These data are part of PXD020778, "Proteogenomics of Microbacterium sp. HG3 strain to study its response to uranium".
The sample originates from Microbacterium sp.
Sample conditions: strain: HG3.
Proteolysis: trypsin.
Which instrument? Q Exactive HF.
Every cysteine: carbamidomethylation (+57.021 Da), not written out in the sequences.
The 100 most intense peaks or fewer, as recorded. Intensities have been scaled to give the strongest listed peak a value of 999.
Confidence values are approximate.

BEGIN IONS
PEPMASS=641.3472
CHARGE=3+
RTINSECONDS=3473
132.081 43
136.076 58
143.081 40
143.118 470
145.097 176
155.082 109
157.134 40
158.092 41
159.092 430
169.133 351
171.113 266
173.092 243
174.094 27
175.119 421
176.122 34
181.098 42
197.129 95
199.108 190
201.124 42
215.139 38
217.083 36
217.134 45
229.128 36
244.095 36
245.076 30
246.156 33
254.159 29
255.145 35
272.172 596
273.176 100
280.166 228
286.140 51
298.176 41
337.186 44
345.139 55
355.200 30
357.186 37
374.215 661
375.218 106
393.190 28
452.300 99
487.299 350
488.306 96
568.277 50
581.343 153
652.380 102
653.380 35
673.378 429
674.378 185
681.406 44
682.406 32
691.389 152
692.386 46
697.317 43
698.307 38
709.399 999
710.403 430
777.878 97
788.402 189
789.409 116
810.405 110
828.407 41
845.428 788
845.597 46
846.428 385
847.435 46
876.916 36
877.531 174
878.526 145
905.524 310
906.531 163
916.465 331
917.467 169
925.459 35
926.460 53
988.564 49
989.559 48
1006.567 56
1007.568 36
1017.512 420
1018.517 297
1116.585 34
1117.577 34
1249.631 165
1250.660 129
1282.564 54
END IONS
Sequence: RPVVEAGPVTAGDWIGAAR (99%)
Chemical formula: C85H136N26O25 | Theoretical neutral mass: 1921.0170 Da | Error: +1.4 ppm | Intensity explained: 81% | Precursor neutral mass: 1921.020 Da
Assignments: 143.081 internal AA, 143.118 internal IG-CO, 145.097 internal TA-CO, 155.082 internal GP, 158.092 y1-NH3, 159.092 imm W, 169.133 internal PV-CO, 171.113 internal IG, 173.092 internal TA, 174.094 internal TA 13C, 175.119 y1, 176.122 y1 13C, 197.129 internal PV, 201.124 internal VT, 229.128 y2-NH3, 244.095 internal AGD, 246.156 y2, 254.159 b2, 280.166 internal PVT-H2O, 298.176 internal PVT, 345.139 internal TAGD, 355.200 b7^2+, 357.186 y4-NH3, 374.215 y4, 375.218 y4 13C, 452.300 b4, 487.299 y5, 488.306 y5 13C, 581.343 b5, 652.380 b6, 653.380 b6 13C, 673.378 y6, 674.378 y6 13C, 681.406 a7, 682.406 a7 13C, 691.389 b7-H2O, 709.399 b7, 710.403 b7 13C, 788.402 y7, 789.409 y7 13C, 828.407 y8-NH3, 845.428 y8, 846.428 y8 13C, 847.435 y8 13C2, 877.531 a9, 905.524 b9, 906.531 b9 13C, 916.465 y9, 917.467 y9 13C, 988.564 b10-H2O, 989.559 b10-H2O 13C, 1006.567 b10, 1007.568 b10 13C, 1017.512 y10, 1018.517 y10 13C, 1116.585 y11